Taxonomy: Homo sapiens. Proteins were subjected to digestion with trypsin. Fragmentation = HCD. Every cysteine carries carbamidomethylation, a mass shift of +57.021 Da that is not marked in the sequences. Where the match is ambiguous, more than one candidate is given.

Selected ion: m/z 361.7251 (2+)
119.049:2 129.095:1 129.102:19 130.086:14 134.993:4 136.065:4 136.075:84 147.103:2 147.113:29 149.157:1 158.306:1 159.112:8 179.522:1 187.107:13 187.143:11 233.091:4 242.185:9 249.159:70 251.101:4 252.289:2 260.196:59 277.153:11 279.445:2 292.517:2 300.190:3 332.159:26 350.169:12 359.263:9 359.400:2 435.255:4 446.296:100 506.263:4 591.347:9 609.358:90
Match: LYSVIK, 0.95
PTMs: none | Precursor mass error: -2.5 ppm | Share of listed intensity explained: 93% | Bond coverage: 5 of 5 | Precursor neutral mass: 721.436 Da | Residues whose order the peaks leave open: none
Fragment matches:
446.296,y4
609.358,y5
136.075,Imm-Y
249.159,a2
260.196,y2
147.113,y1
332.159,internal YSV-H2O
129.102,y1-H2O
130.086,y1-NH3
187.107,internal SV
350.169,internal YSV
277.153,b2
591.347,y5-H2O
359.263,y3
242.185,y2-H2O
159.112,internal SV-CO
251.101,internal YS
233.091,internal YS-H2O
300.190,internal SVI